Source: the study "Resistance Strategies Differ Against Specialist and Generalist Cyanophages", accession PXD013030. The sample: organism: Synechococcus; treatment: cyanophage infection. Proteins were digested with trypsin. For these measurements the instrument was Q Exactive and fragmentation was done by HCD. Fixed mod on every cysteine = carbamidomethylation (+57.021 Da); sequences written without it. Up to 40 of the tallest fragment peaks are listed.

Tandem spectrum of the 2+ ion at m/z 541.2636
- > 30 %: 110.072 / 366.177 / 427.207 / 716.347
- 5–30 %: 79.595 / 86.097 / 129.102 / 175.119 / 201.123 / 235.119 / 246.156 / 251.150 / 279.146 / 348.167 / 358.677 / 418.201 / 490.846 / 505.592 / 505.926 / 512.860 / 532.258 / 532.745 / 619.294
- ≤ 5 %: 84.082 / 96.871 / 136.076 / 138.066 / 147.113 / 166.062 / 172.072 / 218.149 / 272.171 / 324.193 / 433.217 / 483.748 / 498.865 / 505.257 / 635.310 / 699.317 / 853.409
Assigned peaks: 175.12: y1 +R, 532.26: y4 +HYG, 619.29: y5 +S, 716.35: y6 +P, 358.68: y6^2+, 853.41: y7 +H, 427.21: y7^2+, 483.75: y8^2+ +I, 366.18: b3 +DIH, 699.32: y6-NH3, 418.20: y7-H2O^2+, 348.17: b3-H2O, 201.12: a2, 532.75: precursor-NH3^2+, 235.12: int(HP), 251.15: int(IH), 86.10: L/I immonium, 110.07: H immonium, 136.08: Y immonium
Best hit: DIHPSHYGR (very high)
Calculated monoisotopic mass: 1080.5101 Da | Explained intensity: 73% | Backbone bonds with an ion: 6 of 8 | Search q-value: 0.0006 | Precursor neutral mass: 1080.513 Da